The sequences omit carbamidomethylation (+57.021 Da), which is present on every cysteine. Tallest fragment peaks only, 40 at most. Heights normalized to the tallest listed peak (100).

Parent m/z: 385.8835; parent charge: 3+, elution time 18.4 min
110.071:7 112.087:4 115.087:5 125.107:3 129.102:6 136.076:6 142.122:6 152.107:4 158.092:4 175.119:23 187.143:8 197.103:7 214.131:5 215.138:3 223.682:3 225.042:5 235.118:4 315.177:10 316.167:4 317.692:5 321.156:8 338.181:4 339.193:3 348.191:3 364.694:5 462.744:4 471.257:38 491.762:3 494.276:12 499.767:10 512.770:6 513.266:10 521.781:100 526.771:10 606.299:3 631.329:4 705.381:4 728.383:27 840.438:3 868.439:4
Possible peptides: {"LTGRPHGVYR": 0.99}
Elemental formula: C51H82N18O13
Error: -1.9 ppm
Backbone bonds with an ion: 7 of 9
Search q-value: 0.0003
Order not fixed by the main ion series: G3-R4, G7-V8
Annotated peaks:
110.071 7 imm H
112.087 4 imm R-NH3
115.087 5 ?
125.107 3 ?
129.102 6 ?
136.076 6 imm Y
142.122 6 ?
152.107 4 ?
158.092 4 y1-NH3
175.119 23 y1
187.143 8 a2
197.103 7 ?
214.131 5 int(GR)
215.138 3 b2
223.682 3 ?
225.042 5 ?
235.118 4 int(PH)
315.177 10 int(TGR)
316.167 4 y5^2
317.692 5 ?
321.156 8 y2-NH3
338.181 4 y2
339.193 3 ?
348.191 3 y9^3
364.694 5 y6^2
462.744 4 y8-NH3^2
471.257 38 y8^2
491.762 3 ?
494.276 12 y4
499.767 10 ?
512.770 6 y9-H2O^2
513.266 10 y9-NH3^2
521.781 100 y9^2
526.771 10 ?
606.299 3 ?
631.329 4 y5
705.381 4 ?
728.383 27 y6
840.438 3 ?
868.439 4 ?

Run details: Proteolysis: trypsin.